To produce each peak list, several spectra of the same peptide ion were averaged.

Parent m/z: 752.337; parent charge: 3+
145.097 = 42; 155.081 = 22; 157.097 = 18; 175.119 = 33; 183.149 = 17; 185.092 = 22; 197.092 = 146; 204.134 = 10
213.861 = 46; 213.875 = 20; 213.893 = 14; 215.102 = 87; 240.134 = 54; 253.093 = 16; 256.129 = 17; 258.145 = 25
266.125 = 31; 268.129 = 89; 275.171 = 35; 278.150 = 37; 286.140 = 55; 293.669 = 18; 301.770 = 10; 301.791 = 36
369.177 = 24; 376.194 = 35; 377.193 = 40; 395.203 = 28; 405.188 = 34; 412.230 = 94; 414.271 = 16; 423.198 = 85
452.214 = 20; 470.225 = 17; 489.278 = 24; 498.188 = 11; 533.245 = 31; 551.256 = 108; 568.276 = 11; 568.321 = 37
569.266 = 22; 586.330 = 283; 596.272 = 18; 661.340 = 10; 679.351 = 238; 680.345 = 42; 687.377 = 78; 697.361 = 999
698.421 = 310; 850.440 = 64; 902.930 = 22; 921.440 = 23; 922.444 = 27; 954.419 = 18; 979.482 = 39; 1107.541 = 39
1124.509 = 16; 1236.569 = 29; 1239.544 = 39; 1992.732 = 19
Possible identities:
1) QATAT(+79.97)TLDHEQEYTPINSR - 0.40
2) QAT(+79.97)ATTLDHEQEYTPINSR - 0.30
3) QATATT(+79.97)LDHEQEYTPINSR - 0.30
Protein's organism: Escherichia coli
Peak identities, assuming the first:
175.119  y1 +R
376.194  y3 +NS
489.278  y4 +I
586.330  y5 +P
293.669  y5(2+)
687.377  y6 +T
850.440  y7 +Y
979.482  y8 +E
1107.541  y9 +Q
568.321  y5-H2O
921.440  b9-H3PO4
922.444  b9-H3PO4+i

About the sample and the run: The sample is from Escherichia coli. The data were collected using HCD fragmentation.